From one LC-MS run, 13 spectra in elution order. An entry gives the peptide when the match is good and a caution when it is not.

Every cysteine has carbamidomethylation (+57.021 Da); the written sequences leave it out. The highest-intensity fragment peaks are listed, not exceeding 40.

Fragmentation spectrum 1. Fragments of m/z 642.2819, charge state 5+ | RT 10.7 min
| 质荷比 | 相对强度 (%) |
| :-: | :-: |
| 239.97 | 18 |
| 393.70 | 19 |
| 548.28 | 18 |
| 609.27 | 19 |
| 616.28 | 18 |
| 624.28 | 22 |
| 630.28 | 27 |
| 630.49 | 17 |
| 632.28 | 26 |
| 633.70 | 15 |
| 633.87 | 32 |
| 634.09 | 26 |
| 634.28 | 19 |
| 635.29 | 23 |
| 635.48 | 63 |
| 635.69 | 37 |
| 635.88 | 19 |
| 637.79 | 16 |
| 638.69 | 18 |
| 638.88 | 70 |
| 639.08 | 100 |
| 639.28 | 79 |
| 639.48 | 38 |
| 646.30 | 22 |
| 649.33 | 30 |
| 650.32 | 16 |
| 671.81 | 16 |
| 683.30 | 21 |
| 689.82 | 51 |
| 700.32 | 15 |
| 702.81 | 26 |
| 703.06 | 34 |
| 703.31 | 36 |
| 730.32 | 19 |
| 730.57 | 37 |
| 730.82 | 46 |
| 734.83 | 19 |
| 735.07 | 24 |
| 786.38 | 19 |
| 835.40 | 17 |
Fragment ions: 393.70 = y(7)^2, 548.28 = y(5), 609.27 = y(11)-NH3^2, 624.28 = b(11)^2, 637.79 = y(12)-NH3^2, 638.88 = p-NH3^5, 639.08 = p-NH3^5 isotope, 639.28 = p-NH3^5 2nd isotope, 639.48 = p-NH3^5 3rd isotope, 646.30 = y(12)^2, 649.33 = y(6), 683.30 = y(20)^3, 689.82 = y(13)^2, 786.38 = y(7)
Hits: {"GGR[Deamidated]QGYHHEHSVDSSGHSGSHHSHTTSQGR": "20%", "GGRQGYHHEHSVDSSGHSGSHHSHTTSQGR via the M+1 peak": "10%", "GGRQ[Deamidated]GYHHEHSVDSSGHSGSHHSHTTSQGR": "5%"}

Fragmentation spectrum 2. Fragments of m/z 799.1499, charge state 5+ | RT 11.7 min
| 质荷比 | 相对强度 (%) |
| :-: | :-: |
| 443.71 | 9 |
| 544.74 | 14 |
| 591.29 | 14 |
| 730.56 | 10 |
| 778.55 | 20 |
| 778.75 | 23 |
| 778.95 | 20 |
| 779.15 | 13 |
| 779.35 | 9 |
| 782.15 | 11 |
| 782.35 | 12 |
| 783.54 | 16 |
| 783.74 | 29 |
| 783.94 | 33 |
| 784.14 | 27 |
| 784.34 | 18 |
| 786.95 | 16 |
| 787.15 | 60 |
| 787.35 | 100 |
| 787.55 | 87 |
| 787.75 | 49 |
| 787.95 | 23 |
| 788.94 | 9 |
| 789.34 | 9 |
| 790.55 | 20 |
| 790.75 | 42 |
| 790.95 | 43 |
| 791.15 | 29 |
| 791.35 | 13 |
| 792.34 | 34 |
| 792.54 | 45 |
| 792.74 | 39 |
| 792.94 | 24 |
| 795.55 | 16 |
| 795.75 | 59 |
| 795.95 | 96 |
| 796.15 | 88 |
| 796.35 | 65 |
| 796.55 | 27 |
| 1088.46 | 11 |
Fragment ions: 443.71 = y(9)^2, 544.74 = y(11)^2, 591.29 = y(6), 795.55 = p-NH3^5, 795.75 = p-NH3^5 isotope, 795.95 = p-NH3^5 2nd isotope, 796.15 = p-NH3^5 3rd isotope, 1088.46 = y(11)
Hits: {"Q[Deamidated]GSHHEQSVDRSGHSGSHHSHTTSQGRSDASHGQSGSR via the M+1 peak": "30%", "QGSHHEQ[Deamidated]SVDRSGHSGSHHSHTTSQGRSDASHGQSGSR via the M+1 peak": "10%", "QGSHHEQSVDRSGHSGSHHSHTTSQ[Deamidated]GRSDASHGQSGSR via the M+1 peak": "10%", "QGSHHEQSVDRSGHSGSHHSHTTSQGRSDASHGQSGSR via the M+2 peak": "10%"}
Deamidation and a 13C precursor both add about 1 Da.

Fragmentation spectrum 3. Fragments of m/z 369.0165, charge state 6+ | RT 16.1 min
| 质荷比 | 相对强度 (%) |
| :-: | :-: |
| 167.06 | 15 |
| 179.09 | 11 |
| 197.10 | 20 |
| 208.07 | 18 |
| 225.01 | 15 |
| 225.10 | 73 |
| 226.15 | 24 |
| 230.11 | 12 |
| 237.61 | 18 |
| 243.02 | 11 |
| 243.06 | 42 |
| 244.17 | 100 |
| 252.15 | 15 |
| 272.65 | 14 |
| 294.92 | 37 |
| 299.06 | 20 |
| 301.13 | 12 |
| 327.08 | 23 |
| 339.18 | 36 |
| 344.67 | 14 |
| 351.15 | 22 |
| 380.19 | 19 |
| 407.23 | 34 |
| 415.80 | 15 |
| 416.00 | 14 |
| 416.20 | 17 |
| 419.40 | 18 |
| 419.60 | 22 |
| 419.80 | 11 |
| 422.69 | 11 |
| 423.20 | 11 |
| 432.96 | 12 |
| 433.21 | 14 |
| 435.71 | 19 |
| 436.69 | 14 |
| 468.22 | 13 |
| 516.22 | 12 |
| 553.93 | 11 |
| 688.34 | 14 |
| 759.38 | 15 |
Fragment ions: 226.15 = y(2)-H2O, 244.17 = y(2), 272.65 = y(4)^2, 344.67 = y(6)^2, 380.19 = y(7)^2, 407.23 = y(3), 435.71 = y(8)-H2O^2, 688.34 = y(6), 759.38 = y(7)
Hits: {"VSHRHSEHIHTQ[Deamidated]AGSHYPK": "70%", "VSHRHSEHIHTQAGSHYPK via the M+1 peak": "5%"}
Deamidation and a 13C precursor both add about 1 Da.

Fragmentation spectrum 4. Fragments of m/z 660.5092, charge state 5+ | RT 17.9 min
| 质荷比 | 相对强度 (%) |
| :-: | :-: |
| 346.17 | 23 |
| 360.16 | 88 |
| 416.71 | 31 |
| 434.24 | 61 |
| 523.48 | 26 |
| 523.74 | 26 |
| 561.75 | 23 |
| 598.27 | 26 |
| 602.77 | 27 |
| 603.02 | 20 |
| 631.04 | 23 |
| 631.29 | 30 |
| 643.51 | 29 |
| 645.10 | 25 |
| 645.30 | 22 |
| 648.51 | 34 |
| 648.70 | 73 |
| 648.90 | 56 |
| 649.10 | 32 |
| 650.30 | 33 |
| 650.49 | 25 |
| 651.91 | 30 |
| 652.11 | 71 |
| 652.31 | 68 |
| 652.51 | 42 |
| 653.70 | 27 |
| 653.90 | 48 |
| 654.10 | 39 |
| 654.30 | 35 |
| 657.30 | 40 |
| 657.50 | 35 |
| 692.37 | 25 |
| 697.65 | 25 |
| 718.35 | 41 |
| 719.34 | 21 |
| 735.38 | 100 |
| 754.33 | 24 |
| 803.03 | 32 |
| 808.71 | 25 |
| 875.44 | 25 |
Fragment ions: 360.16 = b(7)^2, 416.71 = b(8)^2, 434.24 = y(4), 697.65 = b(21)^3
Hits: {"HGTTHGQIGDTTGHSHSGHGQSTQ[Deamidated]RGSRTTGR via the M+1 peak": "25%", "HGTTHGQIGDTTGHSHSGHGQ[Deamidated]STQRGSRTTGR via the M+1 peak": "25%", "HGTTHGQIGDTTGHSHSGHGQSTQRGSRTTGR via the M+2 peak": "10%"}
Deamidation and a 13C precursor both add about 1 Da.

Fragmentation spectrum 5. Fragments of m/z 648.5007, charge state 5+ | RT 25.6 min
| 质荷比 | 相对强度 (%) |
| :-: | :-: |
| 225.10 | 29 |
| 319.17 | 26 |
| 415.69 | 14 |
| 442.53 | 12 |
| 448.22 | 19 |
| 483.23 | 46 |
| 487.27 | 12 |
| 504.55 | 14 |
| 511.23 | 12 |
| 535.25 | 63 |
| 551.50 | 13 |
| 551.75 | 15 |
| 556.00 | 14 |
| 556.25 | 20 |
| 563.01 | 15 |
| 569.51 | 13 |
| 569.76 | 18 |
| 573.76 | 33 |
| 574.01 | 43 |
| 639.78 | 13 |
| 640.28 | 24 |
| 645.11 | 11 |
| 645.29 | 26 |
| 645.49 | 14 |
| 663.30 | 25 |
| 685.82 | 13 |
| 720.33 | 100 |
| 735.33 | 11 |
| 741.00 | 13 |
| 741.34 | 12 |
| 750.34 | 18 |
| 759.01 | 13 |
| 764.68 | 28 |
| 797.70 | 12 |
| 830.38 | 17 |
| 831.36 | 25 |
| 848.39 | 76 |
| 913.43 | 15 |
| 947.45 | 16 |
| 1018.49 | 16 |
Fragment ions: 225.10 = b(2), 319.17 = y(3), 415.69 = y(8)-H2O^2, 448.22 = y(4), 535.25 = y(5), 663.30 = y(6), 685.82 = y(13)^2, 720.33 = y(7), 830.38 = y(8)-H2O, 831.36 = y(8)-NH3, 848.39 = y(8), 947.45 = y(9), 1018.49 = y(10)
Hits: {"HSGSRHHEASTHADISRHSQAVQGQSEGSR via the M+2 peak": "60%", "HSGSRHHEASTHADISRHSQ[Deamidated]AVQGQSEGSR via the M+1 peak": "30%"}
Deamidation and a 13C precursor both add about 1 Da.

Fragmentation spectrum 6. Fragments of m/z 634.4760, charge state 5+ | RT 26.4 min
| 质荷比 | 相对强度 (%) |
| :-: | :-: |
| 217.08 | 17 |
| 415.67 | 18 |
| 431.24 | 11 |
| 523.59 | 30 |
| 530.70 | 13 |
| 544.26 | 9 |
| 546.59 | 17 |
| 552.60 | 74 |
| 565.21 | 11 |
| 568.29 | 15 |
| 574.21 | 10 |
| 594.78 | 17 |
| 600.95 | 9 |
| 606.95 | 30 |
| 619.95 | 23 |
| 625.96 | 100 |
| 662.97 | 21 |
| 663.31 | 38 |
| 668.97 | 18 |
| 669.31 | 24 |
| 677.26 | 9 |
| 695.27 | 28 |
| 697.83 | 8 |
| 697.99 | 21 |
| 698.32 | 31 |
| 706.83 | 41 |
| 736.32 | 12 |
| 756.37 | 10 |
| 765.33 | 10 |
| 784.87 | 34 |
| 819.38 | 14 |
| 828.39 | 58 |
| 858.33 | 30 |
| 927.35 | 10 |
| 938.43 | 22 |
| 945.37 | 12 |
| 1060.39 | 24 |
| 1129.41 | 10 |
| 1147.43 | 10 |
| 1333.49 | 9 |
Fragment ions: 217.08 = int(SE), 431.24 = y(4), 523.59 = y(15)^3, 530.70 = b(10)-NH3^2, 544.26 = y(10)^2, 552.60 = y(16)^3, 568.29 = y(5), 574.21 = b(11)-NH3^2, 594.78 = y(11)^2, 606.95 = y(17)^3, 625.96 = y(18)^3, 668.97 = y(19)^3, 669.31 = y(19)^3 isotope, 695.27 = b(7)-NH3, 697.83 = y(13)-H2O^2, 697.99 = y(20)^3, 698.32 = y(13)-NH3^2, 706.83 = y(13)^2, 736.32 = y(21)^3, 756.37 = y(14)^2, 765.33 = y(22)^3, 784.87 = y(15)^2, 819.38 = y(16)-H2O^2, 828.39 = y(16)^2, 858.33 = b(8)-NH3, 938.43 = y(18)^2, 945.37 = b(9)-NH3, 1060.39 = b(10)-NH3, 1147.43 = b(11)-NH3, 1333.49 = b(13)-NH3
Hits: {"R[Deamidated]GSGHSEYSDSEGYSGVSHTHSGHTHGQAR": "90%"}
Mass error: +0.3 ppm | Matched intensity: 82% | Residues whose order the peaks leave open: R1-Y8, S18-H19, H21-T25, G27-R30

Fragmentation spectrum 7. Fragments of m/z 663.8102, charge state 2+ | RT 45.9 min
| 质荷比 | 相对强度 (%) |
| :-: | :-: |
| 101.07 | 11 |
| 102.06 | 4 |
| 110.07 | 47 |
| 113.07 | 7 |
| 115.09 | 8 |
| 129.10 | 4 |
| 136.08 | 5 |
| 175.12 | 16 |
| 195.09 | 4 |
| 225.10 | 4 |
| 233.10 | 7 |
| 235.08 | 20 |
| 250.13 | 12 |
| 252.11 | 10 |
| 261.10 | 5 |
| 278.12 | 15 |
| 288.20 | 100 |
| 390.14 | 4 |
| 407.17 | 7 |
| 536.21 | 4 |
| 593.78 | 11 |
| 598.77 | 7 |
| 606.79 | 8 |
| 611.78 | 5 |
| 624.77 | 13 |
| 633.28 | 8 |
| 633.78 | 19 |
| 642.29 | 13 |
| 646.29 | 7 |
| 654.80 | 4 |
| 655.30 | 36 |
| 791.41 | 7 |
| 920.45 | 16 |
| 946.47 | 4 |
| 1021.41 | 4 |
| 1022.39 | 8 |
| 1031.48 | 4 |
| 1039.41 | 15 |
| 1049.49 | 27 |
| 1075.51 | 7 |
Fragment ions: 102.06 = imm. E, 110.07 = imm. H, 113.07 = a(1), 175.12 = y(1), 250.13 = a(2), 261.10 = b(2)-NH3, 278.12 = b(2), 288.20 = y(2), 390.14 = b(3)-NH3, 407.17 = b(3), 536.21 = b(4), 593.78 = y(9)^2, 654.80 = p-H2O^2, 655.30 = p-NH3^2, 791.41 = y(6), 920.45 = y(7), 1021.41 = b(8)-H2O, 1022.39 = b(8)-NH3, 1031.48 = y(8)-H2O, 1039.41 = b(8), 1049.49 = y(8)
Hits: {"[Delta:H(2)C(2)]-NHEEEMKDLR": "80%"}

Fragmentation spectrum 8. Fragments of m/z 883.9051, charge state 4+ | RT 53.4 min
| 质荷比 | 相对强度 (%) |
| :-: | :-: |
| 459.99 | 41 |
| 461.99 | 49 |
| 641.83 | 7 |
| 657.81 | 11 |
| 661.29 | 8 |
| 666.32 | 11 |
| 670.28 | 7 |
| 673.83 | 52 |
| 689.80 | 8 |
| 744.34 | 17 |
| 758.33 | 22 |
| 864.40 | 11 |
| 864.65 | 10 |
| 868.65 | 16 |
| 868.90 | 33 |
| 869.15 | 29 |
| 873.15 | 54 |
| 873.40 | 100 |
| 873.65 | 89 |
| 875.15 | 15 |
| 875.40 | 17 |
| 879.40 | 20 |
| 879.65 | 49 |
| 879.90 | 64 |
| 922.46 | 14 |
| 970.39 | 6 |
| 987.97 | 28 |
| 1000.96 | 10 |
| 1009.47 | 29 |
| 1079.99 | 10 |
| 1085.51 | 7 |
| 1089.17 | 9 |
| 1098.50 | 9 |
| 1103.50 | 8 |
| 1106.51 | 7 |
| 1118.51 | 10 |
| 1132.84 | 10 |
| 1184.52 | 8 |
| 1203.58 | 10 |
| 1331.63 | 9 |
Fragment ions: 657.81 = y(11)-NH3^2, 661.29 = b(12)^2, 666.32 = y(11)^2, 670.28 = b(6), 689.80 = b(13)^2, 758.33 = b(14)^2, 879.40 = p-H2O^4, 879.65 = p-NH3^4, 879.90 = p-NH3^4 isotope, 922.46 = y(7), 970.39 = b(9), 1000.96 = y(19)-NH3^2, 1009.47 = y(19)^2, 1103.50 = y(31)^3, 1106.51 = y(21)^2, 1184.52 = b(11), 1203.58 = y(10), 1331.63 = y(11)
Hits: {"HSTSQEGQDTIHGHPGSSSGGR[Deamidated]QGSHYEQLVDR": "35%"}

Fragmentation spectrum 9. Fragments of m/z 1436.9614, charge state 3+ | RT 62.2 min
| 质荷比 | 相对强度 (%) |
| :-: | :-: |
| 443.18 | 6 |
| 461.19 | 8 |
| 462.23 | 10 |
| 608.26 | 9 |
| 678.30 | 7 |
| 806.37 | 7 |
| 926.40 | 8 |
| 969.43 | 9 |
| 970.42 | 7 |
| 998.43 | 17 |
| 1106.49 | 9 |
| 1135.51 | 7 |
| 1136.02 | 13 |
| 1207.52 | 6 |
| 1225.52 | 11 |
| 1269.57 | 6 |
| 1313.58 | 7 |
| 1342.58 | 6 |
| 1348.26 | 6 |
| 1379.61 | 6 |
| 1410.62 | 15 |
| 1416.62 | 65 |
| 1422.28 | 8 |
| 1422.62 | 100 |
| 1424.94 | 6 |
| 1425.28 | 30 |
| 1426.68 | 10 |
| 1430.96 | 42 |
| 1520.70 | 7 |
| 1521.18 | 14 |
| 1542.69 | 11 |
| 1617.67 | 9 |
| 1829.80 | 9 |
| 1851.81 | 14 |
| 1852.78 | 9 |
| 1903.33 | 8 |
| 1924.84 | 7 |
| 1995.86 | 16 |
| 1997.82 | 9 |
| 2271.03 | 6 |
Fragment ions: 443.18 = b(4)-H2O, 461.19 = b(4), 462.23 = y(4), 608.26 = b(5), 678.30 = y(6), 806.37 = y(7), 926.40 = y(16)^2, 969.43 = y(8), 998.43 = y(18)^2, 1106.49 = y(9), 1207.52 = b(11)-H2O, 1225.52 = b(11), 1269.57 = y(10), 1617.67 = y(14), 1851.81 = y(16), 1995.86 = y(18)
Hits: {"EHGHFSSLSQDSAYHSGIQSRGSPHSSSSYHYQSEGTER via the M+2 peak": "55%", "EHGHFSSLSQDSAYHSGIQ[Deamidated]SRGSPHSSSSYHYQSEGTER via the M+1 peak": "30%"}
Deamidation and a 13C precursor both add about 1 Da.

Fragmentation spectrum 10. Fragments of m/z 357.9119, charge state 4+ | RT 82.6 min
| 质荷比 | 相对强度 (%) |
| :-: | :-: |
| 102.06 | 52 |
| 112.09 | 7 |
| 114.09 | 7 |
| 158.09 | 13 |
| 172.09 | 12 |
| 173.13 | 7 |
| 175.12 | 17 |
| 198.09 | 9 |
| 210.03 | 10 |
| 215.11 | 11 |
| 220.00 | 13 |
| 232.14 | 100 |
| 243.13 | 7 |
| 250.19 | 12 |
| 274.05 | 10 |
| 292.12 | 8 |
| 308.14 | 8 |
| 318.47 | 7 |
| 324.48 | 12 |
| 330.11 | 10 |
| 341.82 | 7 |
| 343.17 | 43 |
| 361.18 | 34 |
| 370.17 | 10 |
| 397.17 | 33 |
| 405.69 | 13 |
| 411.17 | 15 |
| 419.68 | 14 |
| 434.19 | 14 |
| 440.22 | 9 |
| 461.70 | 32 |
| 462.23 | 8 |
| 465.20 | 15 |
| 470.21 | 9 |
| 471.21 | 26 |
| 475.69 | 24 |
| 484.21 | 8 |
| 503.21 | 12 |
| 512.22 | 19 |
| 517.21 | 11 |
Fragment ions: 102.06 = imm. E, 112.09 = imm. R-NH3, 158.09 = y(1)-NH3, 172.09 = y(3)-H2O^2, 175.12 = y(1), 198.09 = b(2)-H2O, 215.11 = y(2)-NH3, 232.14 = y(2), 343.17 = y(3)-H2O, 361.18 = y(3), 440.22 = b(4)-H2O, 462.23 = y(4)
Hits: {"QSLEASLAETEGR + a calcium ion in place of two protons (+37.947 Da) (site open)": "40%"}

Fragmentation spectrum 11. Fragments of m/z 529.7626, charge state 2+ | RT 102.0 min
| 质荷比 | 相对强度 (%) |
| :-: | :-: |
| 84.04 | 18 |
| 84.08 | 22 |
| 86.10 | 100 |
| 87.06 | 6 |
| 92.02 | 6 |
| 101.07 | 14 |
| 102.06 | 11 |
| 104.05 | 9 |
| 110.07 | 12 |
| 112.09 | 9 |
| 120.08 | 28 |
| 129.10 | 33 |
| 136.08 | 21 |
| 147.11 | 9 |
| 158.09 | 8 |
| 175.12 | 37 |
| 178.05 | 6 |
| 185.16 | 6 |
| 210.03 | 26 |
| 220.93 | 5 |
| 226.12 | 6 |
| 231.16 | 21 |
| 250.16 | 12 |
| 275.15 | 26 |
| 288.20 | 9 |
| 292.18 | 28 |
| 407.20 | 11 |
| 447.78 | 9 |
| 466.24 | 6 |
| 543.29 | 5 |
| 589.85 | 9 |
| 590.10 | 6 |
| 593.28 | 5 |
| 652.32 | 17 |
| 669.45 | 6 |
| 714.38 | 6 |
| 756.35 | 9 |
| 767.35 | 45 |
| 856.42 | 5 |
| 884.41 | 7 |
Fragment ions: none made
Hits: no confident match

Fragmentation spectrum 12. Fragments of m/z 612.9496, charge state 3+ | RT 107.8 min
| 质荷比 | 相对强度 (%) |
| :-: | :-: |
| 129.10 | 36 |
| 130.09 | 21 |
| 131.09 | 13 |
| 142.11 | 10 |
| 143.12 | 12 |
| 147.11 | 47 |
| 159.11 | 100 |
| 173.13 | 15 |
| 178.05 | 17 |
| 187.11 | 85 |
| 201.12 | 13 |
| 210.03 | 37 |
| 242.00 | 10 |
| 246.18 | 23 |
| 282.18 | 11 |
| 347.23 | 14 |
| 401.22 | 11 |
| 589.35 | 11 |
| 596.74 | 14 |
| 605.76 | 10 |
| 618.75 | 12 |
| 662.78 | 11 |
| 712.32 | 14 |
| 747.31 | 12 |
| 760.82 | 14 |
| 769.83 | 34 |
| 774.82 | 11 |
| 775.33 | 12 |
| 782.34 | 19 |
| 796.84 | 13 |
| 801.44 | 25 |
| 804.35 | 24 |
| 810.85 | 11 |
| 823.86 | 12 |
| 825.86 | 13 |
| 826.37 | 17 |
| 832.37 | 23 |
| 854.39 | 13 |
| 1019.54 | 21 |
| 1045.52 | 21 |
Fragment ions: 129.10 = y(1)-H2O, 130.09 = y(1)-NH3, 147.11 = y(1), 159.11 = a(2), 173.13 = int(SL-CO), 187.11 = b(2), 201.12 = int(SL), 246.18 = y(2), 282.18 = b(3)-H2O, 347.23 = y(3), 401.22 = y(7)^2, 589.35 = y(5), 801.44 = y(7), 1019.54 = y(9)
Hits: {"VSLDVNHFAPDELTVK and an iron(III) ion in place of three protons (+52.911 Da), position not fixed by the fragments": "40%"}

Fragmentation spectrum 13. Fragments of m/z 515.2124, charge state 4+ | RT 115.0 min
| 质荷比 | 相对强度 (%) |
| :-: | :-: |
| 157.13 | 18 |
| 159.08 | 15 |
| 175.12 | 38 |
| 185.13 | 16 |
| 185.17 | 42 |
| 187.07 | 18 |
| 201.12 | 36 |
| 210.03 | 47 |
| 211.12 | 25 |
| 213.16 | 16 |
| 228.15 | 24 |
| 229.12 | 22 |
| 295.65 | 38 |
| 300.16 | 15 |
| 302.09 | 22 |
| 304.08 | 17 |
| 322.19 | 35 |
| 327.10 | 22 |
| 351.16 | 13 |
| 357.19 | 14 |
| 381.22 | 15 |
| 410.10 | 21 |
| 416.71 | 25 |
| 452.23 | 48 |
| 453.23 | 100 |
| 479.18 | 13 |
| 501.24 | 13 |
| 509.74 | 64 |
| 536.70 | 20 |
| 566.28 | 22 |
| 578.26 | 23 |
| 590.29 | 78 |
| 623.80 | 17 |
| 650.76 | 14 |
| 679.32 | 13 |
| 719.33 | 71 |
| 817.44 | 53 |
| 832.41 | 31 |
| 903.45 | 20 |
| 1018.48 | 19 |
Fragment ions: 157.13 = int(AL-CO), 159.08 = int(EG-CO), 175.12 = y(1), 185.13 = int(AL), 187.07 = int(EG), 201.12 = int(DL-CO), 211.12 = b(2)-NH3, 228.15 = b(2), 229.12 = int(DL), 295.65 = y(4)^2, 300.16 = int(LDA), 322.19 = y(2), 351.16 = y(5)-H2O^2, 357.19 = b(3), 416.71 = y(6)^2, 452.23 = y(7)^2, 453.23 = y(3), 501.24 = b(5), 509.74 = y(8)^2, 566.28 = y(9)^2, 590.29 = y(4), 623.80 = y(10)^2, 679.32 = y(11)-H2O^2, 719.33 = y(5), 832.41 = y(6), 903.45 = y(7), 1018.48 = y(8)
Hits: {"AREGSEEDLDALEHMFR with an iron(III) ion in place of three protons (+52.911 Da) (unlocalised)": "90%"}

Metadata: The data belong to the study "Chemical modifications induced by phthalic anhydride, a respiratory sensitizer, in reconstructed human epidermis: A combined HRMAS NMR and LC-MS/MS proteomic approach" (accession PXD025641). This sample is of Homo sapiens origin. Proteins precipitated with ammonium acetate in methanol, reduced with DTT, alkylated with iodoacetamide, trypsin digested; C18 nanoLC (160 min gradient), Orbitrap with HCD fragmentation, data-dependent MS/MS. Sample conditions: material: reconstructed human epidermis. Protease: trypsin. MS/MS acquired on Q Exactive HF.